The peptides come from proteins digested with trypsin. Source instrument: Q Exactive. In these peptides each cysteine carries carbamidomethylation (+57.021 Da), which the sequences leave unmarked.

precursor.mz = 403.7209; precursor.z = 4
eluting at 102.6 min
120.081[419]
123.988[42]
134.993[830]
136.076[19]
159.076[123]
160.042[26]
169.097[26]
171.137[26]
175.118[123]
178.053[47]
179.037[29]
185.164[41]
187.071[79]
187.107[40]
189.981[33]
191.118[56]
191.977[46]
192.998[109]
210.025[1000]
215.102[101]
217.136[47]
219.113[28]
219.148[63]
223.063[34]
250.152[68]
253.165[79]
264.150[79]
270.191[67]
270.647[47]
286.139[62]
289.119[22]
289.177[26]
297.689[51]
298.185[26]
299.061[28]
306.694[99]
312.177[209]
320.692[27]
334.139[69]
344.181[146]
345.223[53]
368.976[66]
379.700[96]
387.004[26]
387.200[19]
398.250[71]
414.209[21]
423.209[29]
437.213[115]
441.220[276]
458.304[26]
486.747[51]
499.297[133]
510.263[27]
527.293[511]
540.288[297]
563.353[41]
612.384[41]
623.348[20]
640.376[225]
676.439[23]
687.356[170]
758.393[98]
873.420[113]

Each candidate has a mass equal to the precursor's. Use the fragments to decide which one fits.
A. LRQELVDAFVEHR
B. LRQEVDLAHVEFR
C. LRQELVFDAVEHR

A, that is, LRQELVDAFVEHR.

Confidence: very high
Peaks accounted for:
120.081	imm F
159.076	internal DA-28
175.118	y1
187.071	internal DA
187.107	internal VD-28
191.118	b3-17^2+
215.102	internal VD
219.113	internal AF
253.165	b2-17
264.150	b4^2+
270.191	b2
270.647	y4^2+
286.139	internal VDA
312.177	y2
320.692	b5^2+
334.139	internal DAF
344.181	y5^2+
379.700	y6^2+
398.250	b3
414.209	internal RQE
423.209	y3-18
437.213	y7^2+
441.220	y3
486.747	y8^2+
499.297	a4
510.263	b4-17
527.293	b4
540.288	y4
612.384	a5
623.348	b5-17
640.376	b5
687.356	y5
758.393	y6
873.420	y7